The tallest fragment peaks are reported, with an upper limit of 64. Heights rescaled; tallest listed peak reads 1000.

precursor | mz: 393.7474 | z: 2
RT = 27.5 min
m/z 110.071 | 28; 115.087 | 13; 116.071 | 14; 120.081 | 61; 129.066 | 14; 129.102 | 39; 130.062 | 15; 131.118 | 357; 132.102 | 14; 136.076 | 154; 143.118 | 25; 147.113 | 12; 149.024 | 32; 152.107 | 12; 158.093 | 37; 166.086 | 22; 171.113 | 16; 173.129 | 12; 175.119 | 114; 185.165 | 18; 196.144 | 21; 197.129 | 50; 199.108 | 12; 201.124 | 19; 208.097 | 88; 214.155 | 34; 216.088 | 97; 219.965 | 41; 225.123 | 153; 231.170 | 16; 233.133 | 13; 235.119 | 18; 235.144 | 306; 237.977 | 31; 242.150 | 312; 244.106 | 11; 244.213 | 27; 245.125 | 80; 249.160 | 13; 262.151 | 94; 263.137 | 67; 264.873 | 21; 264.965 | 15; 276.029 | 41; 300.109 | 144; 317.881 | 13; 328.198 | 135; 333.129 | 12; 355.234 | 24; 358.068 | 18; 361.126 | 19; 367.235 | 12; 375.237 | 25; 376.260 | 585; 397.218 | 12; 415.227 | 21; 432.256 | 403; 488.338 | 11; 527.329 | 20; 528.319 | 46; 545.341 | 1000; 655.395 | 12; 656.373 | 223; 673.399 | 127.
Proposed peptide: LQLGISR (firm, 98%)
Modifications: none
Order taken from the database: none
Identified fragments: {"y1": 175.119, "y2": 262.151, "y3": 375.237, "y4": 432.256, "y5": 545.341, "y6": 673.399, "b2": 242.150, "b3": 355.234, "y1-NH3": 158.093, "y2-NH3": 245.125, "y4-NH3": 415.227, "y5-H2O": 527.329, "y5-NH3": 528.319, "y6-H2O": 655.395, "y6-NH3": 656.373, "y6-H2O²⁺": 328.198, "b2-NH3": 225.123, "a2": 214.155, "internal LG-CO": 143.118, "internal LG": 171.113, "internal IS-CO": 173.129, "internal IS": 201.124}

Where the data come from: The digest was prepared with trypsin. Spectra were recorded on Q Exactive using HCD fragmentation.